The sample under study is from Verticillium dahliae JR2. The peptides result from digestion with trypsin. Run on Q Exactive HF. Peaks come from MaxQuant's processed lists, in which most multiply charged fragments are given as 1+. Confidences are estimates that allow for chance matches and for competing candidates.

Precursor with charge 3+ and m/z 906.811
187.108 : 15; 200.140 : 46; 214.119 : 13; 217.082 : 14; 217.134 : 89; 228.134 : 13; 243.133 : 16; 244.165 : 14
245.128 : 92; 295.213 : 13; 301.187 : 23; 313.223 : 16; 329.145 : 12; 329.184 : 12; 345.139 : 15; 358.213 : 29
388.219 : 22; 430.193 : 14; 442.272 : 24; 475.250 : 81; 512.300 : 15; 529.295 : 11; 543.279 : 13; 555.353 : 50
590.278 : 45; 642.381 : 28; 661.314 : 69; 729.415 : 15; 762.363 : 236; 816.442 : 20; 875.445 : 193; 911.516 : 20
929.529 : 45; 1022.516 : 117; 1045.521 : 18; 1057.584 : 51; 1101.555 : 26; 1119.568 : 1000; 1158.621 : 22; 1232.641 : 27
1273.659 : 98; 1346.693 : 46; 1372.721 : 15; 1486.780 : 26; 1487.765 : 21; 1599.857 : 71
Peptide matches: {"AKIELSSSLQTDVNLPFITADSSGPK": "secure, 99%"}
Modifications: none
Bonds covered: 23 of 25
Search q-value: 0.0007
Protein match: Iron-sulfur cluster biogenesis chaperone, mitochondrial (BJF96_g2420, A0A2J8CSB9)
Species: Verticillium dahliae
Precursor neutral mass: 2717.411 Da
Peak identities:
* 200.14 = b2
* 214.12 = internal VN
* 217.08 = internal TD
* 217.13 = internal PF-CO
* 228.13 = internal NL
* 243.13 = internal IE
* 244.17 = y2
* 245.13 = internal PF
* 295.21 = b3-H2O
* 301.19 = y3
* 313.22 = b3
* 329.15 = internal DVN
* 329.18 = internal SLQ
* 345.14 = internal QTD
* 358.21 = internal LPF
* 388.22 = y4
* 430.19 = internal TDVN
* 442.27 = b4
* 475.25 = y5
* 529.30 = b10++
* 555.35 = b5
* 590.28 = y6
* 642.38 = b6
* 661.31 = y7
* 729.42 = b7
* 762.36 = y8
* 816.44 = b8
* 875.45 = y9
* 911.52 = b9-H2O
* 929.53 = b9
* 1022.52 = y10
* 1057.58 = b10
* 1101.56 = y11-H2O
* 1119.57 = y11
* 1158.62 = b11
* 1232.64 = y12
* 1273.66 = b12
* 1346.69 = y13
* 1372.72 = b13
* 1486.78 = b14
* 1599.86 = b15